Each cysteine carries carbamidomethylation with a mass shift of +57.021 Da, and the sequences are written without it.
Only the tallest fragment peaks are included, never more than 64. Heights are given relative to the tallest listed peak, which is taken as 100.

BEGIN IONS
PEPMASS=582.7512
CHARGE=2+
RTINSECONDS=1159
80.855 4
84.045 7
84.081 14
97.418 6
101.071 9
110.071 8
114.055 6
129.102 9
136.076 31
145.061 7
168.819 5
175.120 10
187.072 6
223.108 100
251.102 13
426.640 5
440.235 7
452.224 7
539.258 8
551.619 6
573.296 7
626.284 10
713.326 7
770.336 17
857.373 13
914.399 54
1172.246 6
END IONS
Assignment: SYGSGSSSGGYR
Certainty: 99%
Theoretical neutral mass: 1163.4843 Da
Backbone bonds with an ion: 8 of 11
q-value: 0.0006
Source protein: Keratin, type II cytoskeletal 1 (KRT1, P04264)
Residues: 577-588
Organism: Homo sapiens
Neutral mass: 1163.488 Da
Termini: one end was not made by the enzyme
Peak assignments: 136.076 (immonium Y), 145.061 (int(GS)), 175.120 (y1), 223.108 (a2), 251.102 (b2), 452.224 (y4), 539.258 (y5), 626.284 (y6), 713.326 (y7), 770.336 (y8), 857.373 (y9), 914.399 (y10)

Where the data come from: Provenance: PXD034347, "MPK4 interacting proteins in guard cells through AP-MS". Material from Arabidopsis thaliana was analysed. Cleaved with trypsin. Instrument: Q Exactive; fragmentation: HCD.